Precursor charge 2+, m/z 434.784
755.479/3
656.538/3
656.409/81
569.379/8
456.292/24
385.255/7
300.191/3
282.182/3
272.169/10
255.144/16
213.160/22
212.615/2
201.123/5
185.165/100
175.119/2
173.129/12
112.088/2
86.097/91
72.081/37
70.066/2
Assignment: LVSLALPR
Confidence: 99%
Modifications: none | Chemical formula: C40H73N11O10 | Calculated mass: 867.5542 Da | Matched intensity: 99% | Cleavages seen: 7 of 7 | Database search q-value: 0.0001 | Protein: 50S ribosomal protein L5 (rplE, A0ACD4B3S2) | Residues: 115-122 | Order not shown by the fragments: none
Annotated peaks: 175.119 is y1; 272.169 is y2; 385.255 is y3; 456.292 is y4; 569.379 is y5; 656.409 is y6; 755.479 is y7; 213.160 is b2; 300.191 is b3; 255.144 is y2-NH3; 282.182 is b3-H2O; 185.165 is a2; 173.129 is int(SL-CO); 201.123 is int(SL); 70.066 is immonium P; 72.081 is immonium V; 86.097 is immonium L/I; 112.088 is immonium R-NH3

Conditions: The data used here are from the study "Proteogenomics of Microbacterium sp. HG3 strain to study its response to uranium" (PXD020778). The sample originates from Microbacterium sp. Sample conditions: strain: HG3. For digestion, trypsin was used. Acquired on Q Exactive HF.